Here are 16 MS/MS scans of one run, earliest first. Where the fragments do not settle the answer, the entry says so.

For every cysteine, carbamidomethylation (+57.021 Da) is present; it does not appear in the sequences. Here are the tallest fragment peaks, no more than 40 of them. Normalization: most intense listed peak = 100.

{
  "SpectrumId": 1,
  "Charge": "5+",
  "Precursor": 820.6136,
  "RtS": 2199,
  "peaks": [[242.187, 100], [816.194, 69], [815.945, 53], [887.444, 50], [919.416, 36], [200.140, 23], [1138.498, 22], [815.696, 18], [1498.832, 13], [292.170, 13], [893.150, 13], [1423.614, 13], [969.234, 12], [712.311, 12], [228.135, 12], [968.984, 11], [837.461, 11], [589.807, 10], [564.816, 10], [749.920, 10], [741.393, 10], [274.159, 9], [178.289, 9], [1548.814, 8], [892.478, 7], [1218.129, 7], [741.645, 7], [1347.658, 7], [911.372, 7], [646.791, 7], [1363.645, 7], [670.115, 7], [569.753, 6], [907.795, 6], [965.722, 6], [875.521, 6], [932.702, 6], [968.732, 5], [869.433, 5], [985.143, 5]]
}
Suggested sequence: NIVDGNHQMEPGMP[+15.9949]ESFNVLLKEIRSLGINIELEDE picked at isotope +3 (0.35); alternatively NIVDGNHQMEPGM[+15.9949]PESFNVLLKEIRSLGINIELEDE picked at isotope +3 (0.15)
Annotation, taking the likeliest candidate:
228.14 b2
1138.50 b10
569.75 b10^2
646.79 b12^2
1423.61 b13
712.31 b13^2
200.14 a2

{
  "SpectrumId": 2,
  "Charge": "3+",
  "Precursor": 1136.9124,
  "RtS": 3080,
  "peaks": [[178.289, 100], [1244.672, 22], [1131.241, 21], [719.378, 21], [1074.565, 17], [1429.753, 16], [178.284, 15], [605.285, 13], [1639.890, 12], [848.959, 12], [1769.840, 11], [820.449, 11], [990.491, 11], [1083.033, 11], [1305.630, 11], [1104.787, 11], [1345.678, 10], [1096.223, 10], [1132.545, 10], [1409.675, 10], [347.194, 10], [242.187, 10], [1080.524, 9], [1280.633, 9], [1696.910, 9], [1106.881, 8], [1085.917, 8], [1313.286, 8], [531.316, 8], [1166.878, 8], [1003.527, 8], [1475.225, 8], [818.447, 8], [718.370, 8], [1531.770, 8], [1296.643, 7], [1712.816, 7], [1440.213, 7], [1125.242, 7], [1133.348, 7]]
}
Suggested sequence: TPGHPE[+14.0157]VGYTAGVETTTGPLGQGIANAVGMAIAEK (0.30)
Annotation:
347.19 y3
531.32 y5
719.38 y7
818.45 y8
1003.53 y10
1074.57 y11
1244.67 y13
1429.75 y15
1639.89 y17
820.45 y17^2
1696.91 y18
848.96 y18^2
1280.63 b13
1409.68 b14
1712.82 b17
1769.84 b18
990.49 b20^2
1083.03 b22^2
1345.68 b28^2
1475.23 b31^2
1531.77 b32^2
1131.24 prec-NH3^3

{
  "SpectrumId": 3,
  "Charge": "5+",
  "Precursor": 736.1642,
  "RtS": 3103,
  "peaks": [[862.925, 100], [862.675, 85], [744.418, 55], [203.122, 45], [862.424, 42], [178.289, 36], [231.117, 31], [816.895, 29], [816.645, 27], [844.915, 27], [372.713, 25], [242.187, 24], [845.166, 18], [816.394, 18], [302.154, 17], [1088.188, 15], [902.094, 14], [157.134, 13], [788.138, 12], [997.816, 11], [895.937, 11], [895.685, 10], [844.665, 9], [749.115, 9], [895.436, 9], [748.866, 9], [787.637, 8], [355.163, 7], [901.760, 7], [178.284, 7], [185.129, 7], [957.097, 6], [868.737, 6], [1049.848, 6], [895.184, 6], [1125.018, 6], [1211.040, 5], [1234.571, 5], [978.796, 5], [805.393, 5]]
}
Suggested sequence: VMALDGVVQTTERDEFIYHEMMTHVPLLAHGH (0.60)
Annotation:
744.42 y7
372.71 y7^2
805.39 y14^2
997.82 y25^3
1049.85 y27^3
1088.19 y28^3
231.12 b2
302.15 b3
203.12 a2

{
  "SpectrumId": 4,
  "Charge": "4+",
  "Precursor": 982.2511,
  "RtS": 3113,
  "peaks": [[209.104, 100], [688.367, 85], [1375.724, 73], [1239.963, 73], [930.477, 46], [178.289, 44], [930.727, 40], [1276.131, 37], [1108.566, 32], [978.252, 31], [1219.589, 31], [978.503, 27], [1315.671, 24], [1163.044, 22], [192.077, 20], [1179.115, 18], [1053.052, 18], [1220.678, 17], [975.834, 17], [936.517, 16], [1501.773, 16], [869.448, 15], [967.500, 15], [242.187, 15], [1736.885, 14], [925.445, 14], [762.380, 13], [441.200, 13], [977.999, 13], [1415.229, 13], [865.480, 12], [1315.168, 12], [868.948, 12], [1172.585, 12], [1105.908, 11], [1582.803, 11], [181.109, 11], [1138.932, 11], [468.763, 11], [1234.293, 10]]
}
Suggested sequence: AHPDVELYTASIDQGLNE[+14.0157]HGYIIPGLGDAGDKIFGTK (0.25); alternatively AHPDVELYTASID[+14.0157]QGLNEHGYIIPGLGDAGDKIFGTK (0.10)
Annotation, taking the likeliest candidate:
865.48 y8
936.52 y9
468.76 y9^2
1108.57 y11
1375.72 y14
688.37 y14^2
1315.17 y25^2
1415.23 y27^2
967.50 y28^3
1582.80 y30^2
1239.96 y35^3
209.10 b2
762.38 b7
925.45 b8
1163.04 b21^2
1219.59 b22^2
1276.13 b23^2
181.11 a2
978.00 prec-NH3^4
242.19 int KI
441.20 int PDVE
978.25 prec-NH3^4+i
978.50 prec-NH3^4+2i
1315.67 y25^2+i

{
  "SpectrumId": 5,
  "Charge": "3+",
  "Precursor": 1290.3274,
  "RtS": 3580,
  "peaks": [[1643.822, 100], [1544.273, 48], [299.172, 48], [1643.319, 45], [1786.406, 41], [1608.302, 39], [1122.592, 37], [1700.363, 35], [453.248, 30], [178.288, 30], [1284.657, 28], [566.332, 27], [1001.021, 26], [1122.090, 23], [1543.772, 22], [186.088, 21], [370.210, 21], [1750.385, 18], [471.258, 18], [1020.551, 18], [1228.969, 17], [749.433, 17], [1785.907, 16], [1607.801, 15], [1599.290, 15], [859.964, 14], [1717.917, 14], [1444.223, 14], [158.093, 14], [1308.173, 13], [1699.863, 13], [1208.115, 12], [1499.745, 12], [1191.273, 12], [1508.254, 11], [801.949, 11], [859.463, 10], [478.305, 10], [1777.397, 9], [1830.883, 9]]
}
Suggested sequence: NALATIAQAQE[+14.0157]ESLGDNKPADDLLNLEGVDRDLAFK (0.45); alternatively NALATIAQAQEE[+14.0157]SLGDNKPADDLLNLEGVDRDLAFK (0.45)
Annotation, taking the likeliest candidate:
478.31 y4
749.43 y6
1020.55 y9
801.95 y14^2
1717.92 y15
859.46 y15^2
1001.02 y18^2
1122.09 y20^2
1208.12 y22^2
1308.17 y24^2
1444.22 y26^2
1508.25 y27^2
1543.77 y28^2
1607.80 y29^2
1643.32 y30^2
1699.86 y31^2
1750.39 y32^2
1785.91 y33^2
186.09 b2
299.17 b3
370.21 b4
471.26 b5
1499.75 y27-NH3^2
1599.29 y29-NH3^2
1777.40 y33-NH3^2
453.25 b5-H2O
566.33 b6-H2O
158.09 a2
1284.66 prec-NH3^3
859.96 y15^2+i
1122.59 y20^2+i
1544.27 y28^2+i
1608.30 y29^2+i
1643.82 y30^2+i
1700.36 y31^2+i
1786.41 y33^2+i

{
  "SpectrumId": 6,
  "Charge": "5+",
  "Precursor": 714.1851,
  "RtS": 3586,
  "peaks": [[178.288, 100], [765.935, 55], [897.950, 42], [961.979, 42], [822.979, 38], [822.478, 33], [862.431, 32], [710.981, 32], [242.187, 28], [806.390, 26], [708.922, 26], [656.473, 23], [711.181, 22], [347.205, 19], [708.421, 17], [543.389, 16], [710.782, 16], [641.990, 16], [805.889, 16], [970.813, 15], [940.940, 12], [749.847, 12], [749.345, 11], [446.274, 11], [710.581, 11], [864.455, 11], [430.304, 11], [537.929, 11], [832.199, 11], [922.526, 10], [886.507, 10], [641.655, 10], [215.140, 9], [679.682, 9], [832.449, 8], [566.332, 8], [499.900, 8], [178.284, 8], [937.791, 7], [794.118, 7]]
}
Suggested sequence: LEM[+15.9949]YLHEAQTHQLLAQLDSGKLDCVILALVK picked at isotope +1 (0.85)
Annotation:
430.30 y4
543.39 y5
656.47 y6
708.42 y13^2
765.94 y14^2
822.48 y15^2
886.51 y16^2
749.35 b12^2
499.90 b12^3
805.89 b13^2
862.43 b14^2
897.95 b15^2
961.98 b16^2
641.66 b16^3
937.79 b24^3
970.81 b25^3
215.14 a2
710.58 prec-NH3^5
242.19 int KL
641.99 b16^3+i
708.92 y13^2+i
710.78 prec-NH3^5+i
710.98 prec-NH3^5+2i
711.18 prec-NH3^5+3i
749.85 b12^2+i
806.39 b13^2+i
822.98 y15^2+i

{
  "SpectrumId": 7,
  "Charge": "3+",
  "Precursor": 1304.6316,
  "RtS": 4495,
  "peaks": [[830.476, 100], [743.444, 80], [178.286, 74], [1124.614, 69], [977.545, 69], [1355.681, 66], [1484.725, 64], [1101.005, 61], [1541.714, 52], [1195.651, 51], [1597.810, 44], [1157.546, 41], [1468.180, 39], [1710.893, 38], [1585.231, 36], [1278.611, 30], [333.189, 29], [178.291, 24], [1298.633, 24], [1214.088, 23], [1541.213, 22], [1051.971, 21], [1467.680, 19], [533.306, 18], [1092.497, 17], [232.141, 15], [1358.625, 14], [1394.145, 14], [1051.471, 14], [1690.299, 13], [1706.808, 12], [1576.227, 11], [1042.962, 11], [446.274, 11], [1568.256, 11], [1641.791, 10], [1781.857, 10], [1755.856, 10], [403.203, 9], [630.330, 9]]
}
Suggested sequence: ALAM[+15.9949]GGIFGGEHSGVNDETQNVLLECAFFSPLSITGR picked at isotope +1 (0.90)
Annotation:
232.14 y2
333.19 y3
446.27 y4
533.31 y5
743.44 y7
830.48 y8
977.55 y9
1124.61 y10
1195.65 y11
1355.68 y12
1484.73 y13
1597.81 y14
1710.89 y15
403.20 b4
630.33 b7
1157.55 b12
1051.47 b21^2
1101.01 b22^2
1214.09 b24^2
1278.61 b25^2
1358.63 b26^2
1394.15 b27^2
1467.68 b28^2
1541.21 b29^2
1042.96 b21-NH3^2
1092.50 b22-NH3^2
1576.23 b30-NH3^2
1298.63 prec-NH3^3
1051.97 b21^2+i
1468.18 b28^2+i
1541.71 b29^2+i

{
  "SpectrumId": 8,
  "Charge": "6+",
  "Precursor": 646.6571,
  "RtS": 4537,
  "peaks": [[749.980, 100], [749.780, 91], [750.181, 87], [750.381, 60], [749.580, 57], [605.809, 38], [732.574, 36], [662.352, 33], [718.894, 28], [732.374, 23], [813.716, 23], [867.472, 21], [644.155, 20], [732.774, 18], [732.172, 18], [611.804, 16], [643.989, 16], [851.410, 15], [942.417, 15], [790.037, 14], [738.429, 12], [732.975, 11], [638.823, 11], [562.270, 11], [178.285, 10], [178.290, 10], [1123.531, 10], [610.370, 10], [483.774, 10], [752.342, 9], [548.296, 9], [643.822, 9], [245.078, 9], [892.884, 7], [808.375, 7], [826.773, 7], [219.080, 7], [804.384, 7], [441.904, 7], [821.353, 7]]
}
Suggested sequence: MSMGHEVVGHWFNEE[+14.0157]VKENLALLDEVEQAAHALK (0.30); alternatively MSMGHEVVGHWFNE[+14.0157]EVKENLALLDEVEQAAHALK (0.05)
Annotation, taking the likeliest candidate:
610.37 y6
738.43 y7
867.47 y8
483.77 y9^2
548.30 y10^2
605.81 y11^2
662.35 y12^2
441.90 y12^3
718.89 y13^2
219.08 b2
821.35 b14^2
892.88 b15^2
942.42 b16^2
752.34 b19^3
790.04 b20^3
813.72 b21^3
851.41 b22^3
643.82 prec-NH3^6
643.99 prec-NH3^6+i
644.16 prec-NH3^6+2i

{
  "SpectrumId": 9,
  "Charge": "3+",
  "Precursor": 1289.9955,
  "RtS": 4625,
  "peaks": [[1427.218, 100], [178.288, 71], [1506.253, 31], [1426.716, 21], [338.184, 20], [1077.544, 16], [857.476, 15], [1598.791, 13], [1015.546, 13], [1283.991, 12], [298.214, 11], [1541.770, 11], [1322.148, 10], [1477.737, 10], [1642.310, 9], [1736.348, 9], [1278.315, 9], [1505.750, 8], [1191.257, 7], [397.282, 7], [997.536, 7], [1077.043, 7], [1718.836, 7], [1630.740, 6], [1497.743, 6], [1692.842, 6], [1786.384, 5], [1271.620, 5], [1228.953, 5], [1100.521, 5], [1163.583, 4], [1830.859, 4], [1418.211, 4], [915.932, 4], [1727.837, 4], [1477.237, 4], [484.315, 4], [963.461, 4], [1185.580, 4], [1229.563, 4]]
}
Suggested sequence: unidentified

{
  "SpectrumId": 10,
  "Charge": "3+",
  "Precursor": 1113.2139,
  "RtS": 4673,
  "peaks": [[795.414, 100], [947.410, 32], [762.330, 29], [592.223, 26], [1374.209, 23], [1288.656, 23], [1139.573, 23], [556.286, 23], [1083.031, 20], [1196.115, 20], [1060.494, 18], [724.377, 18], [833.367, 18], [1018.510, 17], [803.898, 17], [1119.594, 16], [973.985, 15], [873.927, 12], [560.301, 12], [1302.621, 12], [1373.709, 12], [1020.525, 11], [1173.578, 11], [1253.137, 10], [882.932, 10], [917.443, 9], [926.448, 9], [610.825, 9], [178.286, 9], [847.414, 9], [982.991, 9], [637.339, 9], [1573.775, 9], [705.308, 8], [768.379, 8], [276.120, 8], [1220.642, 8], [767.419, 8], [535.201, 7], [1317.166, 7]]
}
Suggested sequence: RAAGEAPAAPQVTAEDASASLAELLNAGLGGSDNE[+14.0157] (0.85)
Annotation:
276.12 y2
535.20 y5
592.22 y6
705.31 y7
762.33 y8
833.37 y9
947.41 y10
1060.49 y11
1173.58 y12
1302.62 y13
1573.78 y16
556.29 b6
724.38 b8
795.41 b9
1020.53 b11
1119.59 b12
560.30 b12^2
1220.64 b13
610.83 b13^2
768.38 b16^2
803.90 b17^2
847.41 b18^2
882.93 b19^2
926.45 b20^2
982.99 b21^2
1018.51 b22^2
1083.03 b23^2
1139.57 b24^2
1196.12 b25^2
1253.14 b26^2
1288.66 b27^2
1317.17 b28^2
1373.71 b29^2
637.34 b14-H2O^2
873.93 b19-H2O^2
917.44 b20-H2O^2
973.99 b21-H2O^2
767.42 a9
1374.21 b29^2+i

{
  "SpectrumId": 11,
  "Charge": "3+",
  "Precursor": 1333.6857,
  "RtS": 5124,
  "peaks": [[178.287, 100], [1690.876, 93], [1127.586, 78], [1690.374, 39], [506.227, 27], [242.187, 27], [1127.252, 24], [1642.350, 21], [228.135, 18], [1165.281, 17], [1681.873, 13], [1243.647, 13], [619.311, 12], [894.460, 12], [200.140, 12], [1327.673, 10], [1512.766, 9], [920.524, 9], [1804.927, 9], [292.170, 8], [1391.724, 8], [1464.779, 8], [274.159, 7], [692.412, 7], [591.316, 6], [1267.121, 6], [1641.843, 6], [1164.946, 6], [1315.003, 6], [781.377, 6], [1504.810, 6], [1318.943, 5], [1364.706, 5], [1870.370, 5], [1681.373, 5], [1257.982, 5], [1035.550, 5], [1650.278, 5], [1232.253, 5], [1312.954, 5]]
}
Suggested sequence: NLYDLPPEEAKEIPQVAGSLEEALNELDLDREFLK picked at isotope +1 (0.90)
Annotation:
692.41 y5
920.52 y7
1035.55 y8
1391.72 y11
1504.81 y12
1243.65 y22^2
1364.71 y24^2
1641.84 y29^2
1690.37 y30^2
228.14 b2
506.23 b4
619.31 b5
1512.77 b13
242.19 y2-H2O
1681.37 y30-H2O^2
1681.87 y30-NH3^2
200.14 a2
591.32 a5
1327.67 prec-NH3^3
1642.35 y29^2+i
1690.88 y30^2+i

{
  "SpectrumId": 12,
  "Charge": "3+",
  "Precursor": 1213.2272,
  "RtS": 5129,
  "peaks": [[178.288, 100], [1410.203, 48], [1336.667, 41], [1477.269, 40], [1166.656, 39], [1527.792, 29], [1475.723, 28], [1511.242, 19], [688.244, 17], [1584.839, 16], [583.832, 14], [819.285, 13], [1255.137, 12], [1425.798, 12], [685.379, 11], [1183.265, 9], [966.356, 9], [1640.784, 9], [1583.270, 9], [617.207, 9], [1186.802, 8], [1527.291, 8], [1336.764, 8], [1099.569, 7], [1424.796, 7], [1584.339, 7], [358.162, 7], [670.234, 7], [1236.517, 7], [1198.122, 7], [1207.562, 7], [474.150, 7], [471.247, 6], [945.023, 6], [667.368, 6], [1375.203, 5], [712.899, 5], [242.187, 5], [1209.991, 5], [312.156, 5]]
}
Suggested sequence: DAGDDE[+14.0157]AMFYDEDYVTALEHGLPPTAGLGIGIDR (0.35)
Annotation:
1166.66 y12
583.83 y12^2
1336.76 y14
1255.14 y24^2
1336.67 y25^2
1410.20 y26^2
1475.72 y27^2
1511.24 y28^2
474.15 b5
617.21 b6
688.24 b7
819.29 b8
966.36 b9
1236.52 b22^2
670.23 b7-H2O
1207.56 prec-NH3^3

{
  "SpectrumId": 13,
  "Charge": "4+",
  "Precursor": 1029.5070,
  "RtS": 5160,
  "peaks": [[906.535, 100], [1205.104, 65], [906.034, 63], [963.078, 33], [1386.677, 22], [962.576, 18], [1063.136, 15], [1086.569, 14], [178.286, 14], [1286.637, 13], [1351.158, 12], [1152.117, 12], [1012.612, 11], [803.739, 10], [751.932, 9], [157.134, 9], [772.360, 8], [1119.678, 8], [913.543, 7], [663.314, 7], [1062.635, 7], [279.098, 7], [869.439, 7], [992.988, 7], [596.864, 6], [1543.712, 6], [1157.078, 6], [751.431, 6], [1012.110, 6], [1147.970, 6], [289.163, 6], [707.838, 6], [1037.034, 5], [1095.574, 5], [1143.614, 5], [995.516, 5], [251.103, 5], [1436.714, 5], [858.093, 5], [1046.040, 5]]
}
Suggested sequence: IEDGINQVQCSVAEYPE[+14.0157]AITYLLEQYDRVEAEEAR (0.30)
Annotation:
992.99 y16^2
1205.10 y20^2
803.74 y20^3
1286.64 y21^2
858.09 y21^3
1351.16 y22^2
1386.68 y23^2
869.44 b8
1543.71 b14

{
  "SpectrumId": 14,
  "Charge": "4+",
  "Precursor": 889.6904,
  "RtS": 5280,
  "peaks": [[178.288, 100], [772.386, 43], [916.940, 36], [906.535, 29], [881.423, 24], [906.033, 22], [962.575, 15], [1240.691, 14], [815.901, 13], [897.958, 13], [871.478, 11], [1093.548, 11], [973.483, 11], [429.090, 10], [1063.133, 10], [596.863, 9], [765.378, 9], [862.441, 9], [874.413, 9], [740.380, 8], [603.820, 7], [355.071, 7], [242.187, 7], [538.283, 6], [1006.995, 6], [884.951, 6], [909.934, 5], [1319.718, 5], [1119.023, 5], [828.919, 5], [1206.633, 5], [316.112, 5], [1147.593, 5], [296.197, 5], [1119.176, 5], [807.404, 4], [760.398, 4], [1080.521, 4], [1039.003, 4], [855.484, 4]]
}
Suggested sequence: not identified

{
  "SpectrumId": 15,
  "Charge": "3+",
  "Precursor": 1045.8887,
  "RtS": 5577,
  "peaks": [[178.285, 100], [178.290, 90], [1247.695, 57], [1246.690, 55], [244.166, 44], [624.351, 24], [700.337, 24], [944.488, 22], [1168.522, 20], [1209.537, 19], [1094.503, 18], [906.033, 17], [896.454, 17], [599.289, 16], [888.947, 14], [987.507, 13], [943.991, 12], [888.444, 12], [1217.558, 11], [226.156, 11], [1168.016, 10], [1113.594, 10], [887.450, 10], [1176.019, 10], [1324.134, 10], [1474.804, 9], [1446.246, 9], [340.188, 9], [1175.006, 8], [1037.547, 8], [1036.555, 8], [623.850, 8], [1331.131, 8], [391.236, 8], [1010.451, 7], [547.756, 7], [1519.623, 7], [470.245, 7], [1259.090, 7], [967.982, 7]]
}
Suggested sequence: IKNSVETM[+15.9949]MVNLQGVDIPLGMISQYLPK picked at isotope +1 (0.30); alternatively IKNSVETMM[+15.9949]VNLQGVDIPLGMISQYLPK picked at isotope +1 (0.30)
Annotation, taking the likeliest candidate:
244.17 y2
1036.56 y9
1246.69 y11
623.85 y11^2
1474.80 y13
888.44 b16^2
1446.25 b26^2
226.16 y2-H2O
624.35 y11^2+i
888.95 b16^2+i
1247.70 y11+i

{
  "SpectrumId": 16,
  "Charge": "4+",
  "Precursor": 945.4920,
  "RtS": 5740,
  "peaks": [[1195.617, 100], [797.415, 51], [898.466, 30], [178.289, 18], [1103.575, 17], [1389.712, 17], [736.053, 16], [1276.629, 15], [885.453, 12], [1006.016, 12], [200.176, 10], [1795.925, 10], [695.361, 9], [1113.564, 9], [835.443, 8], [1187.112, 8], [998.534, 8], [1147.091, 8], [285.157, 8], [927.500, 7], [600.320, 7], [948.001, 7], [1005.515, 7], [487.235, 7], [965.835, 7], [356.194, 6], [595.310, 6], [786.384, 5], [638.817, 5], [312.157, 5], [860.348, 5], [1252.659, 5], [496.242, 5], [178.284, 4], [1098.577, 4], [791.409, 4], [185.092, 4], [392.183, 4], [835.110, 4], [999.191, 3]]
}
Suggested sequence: GVQAMLDAVIDYLPSPVDVPAINGILDDGKDTPAE[+14.0157]R (0.15); alternatively GVQAMLDAVIDYLPSPVDVPAINGILD[+14.0157]DGKDTPAER (0.05); alternatively GVQAMLDAVIDYLPSPVDVPAINGILDD[+14.0157]GKDTPAER (0.05); alternatively GVQAMLDAVIDYLPSPVDVPAINGILDDGKD[+14.0157]TPAER (0.05)
Annotation, taking the likeliest candidate:
1795.93 y17
898.47 y17^2
948.00 y18^2
1005.52 y19^2
1103.58 y21^2
736.05 y21^3
1147.09 y22^2
1195.62 y23^2
797.42 y23^3
835.11 y24^3
285.16 b3
356.19 b4
487.24 b5
600.32 b6
786.38 b8
885.45 b9
998.53 b10
1113.56 b11
1276.63 b12
1389.71 b13
1187.11 y23-NH3^2
185.09 int PS
312.16 int PVD
392.18 int IDY
496.24 int PSPVD
595.31 int PSPVDV
835.44 y24^3+i
1006.02 y19^2+i

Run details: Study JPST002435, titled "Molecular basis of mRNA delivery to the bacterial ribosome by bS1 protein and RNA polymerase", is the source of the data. Sample organism: Escherichia coli. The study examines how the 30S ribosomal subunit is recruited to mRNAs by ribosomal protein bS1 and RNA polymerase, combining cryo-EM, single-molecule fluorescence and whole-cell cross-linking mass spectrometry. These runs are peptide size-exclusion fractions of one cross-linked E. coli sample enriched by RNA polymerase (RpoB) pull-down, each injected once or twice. Sample conditions: fraction: peptide SEC fraction 5. Protease: trypsin. Peptides were fragmented with HCD and the spectra were recorded on Orbitrap Fusion Lumos.